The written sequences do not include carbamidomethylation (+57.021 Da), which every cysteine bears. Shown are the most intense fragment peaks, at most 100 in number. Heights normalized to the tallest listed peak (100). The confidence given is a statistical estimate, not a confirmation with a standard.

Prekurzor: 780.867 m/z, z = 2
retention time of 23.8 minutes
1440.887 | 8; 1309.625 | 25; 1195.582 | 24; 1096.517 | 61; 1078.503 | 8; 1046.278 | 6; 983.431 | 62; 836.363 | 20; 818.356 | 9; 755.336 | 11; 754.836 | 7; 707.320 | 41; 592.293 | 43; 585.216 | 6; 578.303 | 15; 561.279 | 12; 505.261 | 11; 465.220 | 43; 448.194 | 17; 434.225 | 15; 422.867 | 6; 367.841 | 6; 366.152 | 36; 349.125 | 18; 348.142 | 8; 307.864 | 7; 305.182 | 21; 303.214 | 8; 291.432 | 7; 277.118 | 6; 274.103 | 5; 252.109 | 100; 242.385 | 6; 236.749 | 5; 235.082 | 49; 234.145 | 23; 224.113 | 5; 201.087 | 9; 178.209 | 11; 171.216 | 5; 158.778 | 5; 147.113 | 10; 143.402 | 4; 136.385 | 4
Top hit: NHNVIFEN[Deamidated]SAEASK
Confidence: 0.99
PTMs: deamidation on N8 | Chemical formula: C66H101N19O25 | Calculated monoisotopic mass: 1559.7216 Da | Explained intensity: 86% | Bond coverage: 12 of 13 | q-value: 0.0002 | Source protein: Glucosamine-6-phosphate deaminase (nagB, A5FAF3) | Taxon: Flavobacterium johnsoniae | Precursor neutral mass: 1559.719 Da | Order not fixed by the main ion series: N1-H2
Peaks accounted for: 147.11 y1, 201.09 internal-AE, 224.11 a2, 234.15 y2, 235.08 b2-NH3, 252.11 b2, 274.10 internal-N[Deamidated]SA, 277.12 internal-FE, 305.18 y3, 348.14 b3-H2O, 349.13 b3-NH3, 366.15 b3, 434.23 y4, 448.19 b4-NH3, 465.22 b4, 505.26 y5, 561.28 b5-NH3, 578.30 b5, 592.29 y6, 707.32 y7, 818.36 y8-H2O, 836.36 y8, 983.43 y9, 1078.50 y10-H2O, 1096.52 y10, 1195.58 y11, 1309.63 y12

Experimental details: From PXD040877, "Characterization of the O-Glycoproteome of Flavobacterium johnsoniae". The sample was taken from Flavobacterium johnsoniae UW101. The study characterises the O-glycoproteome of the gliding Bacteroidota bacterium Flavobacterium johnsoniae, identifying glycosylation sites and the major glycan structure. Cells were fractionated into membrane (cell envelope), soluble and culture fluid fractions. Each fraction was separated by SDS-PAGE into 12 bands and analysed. Sample conditions: strain: UW101; extract: SDS-PAGE gel bands, trypsin digest. Proteolysis was carried out with trypsin. The peptides were measured on Orbitrap Fusion Lumos.